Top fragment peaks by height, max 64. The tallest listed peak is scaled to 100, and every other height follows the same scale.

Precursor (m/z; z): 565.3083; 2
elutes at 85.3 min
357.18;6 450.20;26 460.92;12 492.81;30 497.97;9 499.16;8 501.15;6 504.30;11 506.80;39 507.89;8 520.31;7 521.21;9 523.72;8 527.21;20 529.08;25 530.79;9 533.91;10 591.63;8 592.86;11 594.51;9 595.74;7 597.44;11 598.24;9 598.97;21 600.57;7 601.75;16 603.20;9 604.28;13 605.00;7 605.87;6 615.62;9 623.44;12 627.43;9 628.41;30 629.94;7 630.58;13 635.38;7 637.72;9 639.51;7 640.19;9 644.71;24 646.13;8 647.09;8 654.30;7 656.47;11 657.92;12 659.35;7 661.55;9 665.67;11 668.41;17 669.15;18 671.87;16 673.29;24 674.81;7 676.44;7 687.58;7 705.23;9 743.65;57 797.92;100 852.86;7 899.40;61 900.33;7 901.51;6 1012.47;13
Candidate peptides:
#1 DIKGIENEIV	99%
Modified residues: none; Molecular formula: C49H84N12O18; Theoretical neutral mass: 1128.6027 Da; Precursor mass error: -0.5 ppm; Explained intensity: 18%; Backbone bonds with an ion: 5 of 9; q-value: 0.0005; Protein's organism: Schizosaccharomyces pombe; Precursor neutral mass: 1128.602 Da; Order not shown by the fragments: D1-K3, G4-I5, N7-E8
Matched peaks:
357.18;6 [b3] 450.20;26 [none] 460.92;12 [none] 492.81;30 [none] 497.97;9 [none] 499.16;8 [none] 501.15;6 [none] 504.30;11 [none] 506.80;39 [b9(2+)] 507.89;8 [none] 520.31;7 [none] 521.21;9 [none] 523.72;8 [none] 527.21;20 [b5] 529.08;25 [none] 530.79;9 [none] 533.91;10 [none] 591.63;8 [none] 592.86;11 [none] 594.51;9 [none] 595.74;7 [none] 597.44;11 [none] 598.24;9 [none] 598.97;21 [none] 600.57;7 [none] 601.75;16 [none] 603.20;9 [y5] 604.28;13 [none] 605.00;7 [none] 605.87;6 [none] 615.62;9 [none] 623.44;12 [none] 627.43;9 [none] 628.41;30 [none] 629.94;7 [none] 630.58;13 [none] 635.38;7 [none] 637.72;9 [none] 639.51;7 [none] 640.19;9 [none] 644.71;24 [none] 646.13;8 [none] 647.09;8 [none] 654.30;7 [none] 656.47;11 [b6] 657.92;12 [none] 659.35;7 [none] 661.55;9 [none] 665.67;11 [none] 668.41;17 [none] 669.15;18 [none] 671.87;16 [none] 673.29;24 [none] 674.81;7 [none] 676.44;7 [none] 687.58;7 [none] 705.23;9 [none] 743.65;57 [none] 797.92;100 [none] 852.86;7 [none] 899.40;61 [b8] 900.33;7 [b8 iso1] 901.51;6 [none] 1012.47;13 [b9]

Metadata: This one is from Schizosaccharomyces pombe OY26. The digest was prepared with Asp-N. Instrument: LTQ Orbitrap Elite, CID. Expect fragment mass errors of up to 0.5 m/z.